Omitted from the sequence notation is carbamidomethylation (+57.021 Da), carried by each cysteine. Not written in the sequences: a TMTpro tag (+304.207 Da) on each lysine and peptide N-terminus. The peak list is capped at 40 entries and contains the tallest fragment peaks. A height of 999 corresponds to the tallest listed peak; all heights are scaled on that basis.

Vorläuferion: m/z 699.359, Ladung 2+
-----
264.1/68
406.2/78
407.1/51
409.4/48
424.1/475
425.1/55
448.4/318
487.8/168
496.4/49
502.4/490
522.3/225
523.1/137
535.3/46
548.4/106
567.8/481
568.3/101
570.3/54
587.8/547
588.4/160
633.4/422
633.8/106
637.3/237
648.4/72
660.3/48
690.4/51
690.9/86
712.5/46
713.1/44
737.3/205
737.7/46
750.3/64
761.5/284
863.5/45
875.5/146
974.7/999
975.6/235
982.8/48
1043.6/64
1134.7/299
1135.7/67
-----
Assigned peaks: y2 +MN at 264.1, y3 +C at 424.1, y5 +NV at 637.3, y6 +L at 750.3, y7 +L at 863.5, b2 +TE at 535.3, b3 +L at 648.4, b4 +L at 761.5, b5 +N at 875.5, b6 +V at 974.7, b7 +C at 1134.7, precursor-H2O^2 at 690.4, y3 isotope at 425.1, b6 isotope at 975.6, b7 isotope at 1135.7
Candidates, best first:
1. TELLNVCMN, 0.99
Mods: only the fixed ones
Formula: C52[13C]7H101N13[15N]2O19S2
Share of listed intensity explained: 43%
Backbone bonds with an ion: 6 of 8
Protein's organism: Macaca mulatta
Measured neutral mass: 1396.703 Da
Specificity: one end was not made by the enzyme
Residues the ladder does not order: T1-E2, M8-N9

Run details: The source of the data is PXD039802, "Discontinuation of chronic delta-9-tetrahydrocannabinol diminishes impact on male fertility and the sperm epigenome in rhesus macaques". The analysed material came from Macaca mulatta. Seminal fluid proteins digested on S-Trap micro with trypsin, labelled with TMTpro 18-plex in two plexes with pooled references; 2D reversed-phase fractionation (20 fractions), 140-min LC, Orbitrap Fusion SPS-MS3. Conditions of this sample: run type: fraction series; material: seminal fluid; mixed conditions: pre-THC, moderate THC, heavy THC and post-discontinuation samples plus pooled reference. Enzymatic digestion was performed using trypsin. Instrument used: Orbitrap Fusion. Fragment masses are of low resolution, good to about 0.5 m/z.